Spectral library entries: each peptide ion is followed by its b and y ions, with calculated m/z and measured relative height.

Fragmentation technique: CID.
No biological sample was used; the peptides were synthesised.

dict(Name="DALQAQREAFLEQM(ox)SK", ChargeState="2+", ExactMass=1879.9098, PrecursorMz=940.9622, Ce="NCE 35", ions=[(492.25, 8, "b9++"), (509.24, 8, "y4"), (638.28, 25, "y5"), (751.37, 25, "y6"), (783.41, 17, "b7"), (847.93, 8, "y14++"), (883.45, 83, "y15++"), (898.43, 17, "y7"), (912.45, 33, "b8"), (969.47, 8, "y8"), (983.49, 42, "b9"), (1130.56, 50, "b10"), (1243.64, 67, "b11"), (1372.69, 100, "b12"), (1500.74, 33, "b13"), (1647.78, 8, "b14")])

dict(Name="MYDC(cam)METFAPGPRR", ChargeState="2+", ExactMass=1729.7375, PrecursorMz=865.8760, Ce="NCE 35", ions=[(400.73, 1, "y7++"), (410.14, 1, "b3"), (451.25, 6, "y8++"), (515.78, 2, "y9++"), (570.17, 1, "b4"), (581.30, 4, "y10++"), (582.35, 8, "y5"), (653.38, 8, "y6"), (661.31, 100, "y11++"), (701.21, 4, "b5"), (718.82, 7, "y12++"), (778.82, 2, "b13++"), (800.45, 6, "y7"), (830.25, 5, "b6"), (901.50, 9, "y8"), (1030.54, 2, "y9"), (1149.40, 2, "b9"), (1556.63, 5, "b13")])

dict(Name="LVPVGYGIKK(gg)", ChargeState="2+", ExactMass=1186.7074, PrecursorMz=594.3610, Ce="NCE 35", ions=[(213.16, 1, "b2"), (389.25, 1, "y2"), (488.28, 100, "y8++"), (537.82, 1, "y9++"), (559.36, 2, "y4"), (779.44, 4, "y6"), (799.47, 1, "b8"), (975.56, 8, "y8")])

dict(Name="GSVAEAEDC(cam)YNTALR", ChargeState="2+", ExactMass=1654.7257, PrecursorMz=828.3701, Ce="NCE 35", ions=[(288.20, 13, "y2"), (315.17, 5, "b4"), (359.24, 18, "y3"), (444.21, 10, "b5"), (460.29, 25, "y4"), (515.25, 10, "b6"), (574.33, 45, "y5"), (606.77, 5, "y10++"), (644.29, 18, "b7"), (671.29, 7, "y11++"), (706.81, 32, "y12++"), (737.39, 32, "y6"), (756.34, 14, "y13++"), (759.32, 17, "b8"), (799.86, 2, "y14++"), (897.42, 45, "y7"), (919.35, 13, "b9"), (1012.45, 100, "y8"), (1082.41, 18, "b10"), (1141.49, 85, "y9"), (1196.45, 17, "b11"), (1212.53, 83, "y10"), (1297.50, 14, "b12"), (1341.57, 31, "y11"), (1368.54, 11, "b13"), (1412.61, 7, "y12"), (1481.62, 16, "b14")])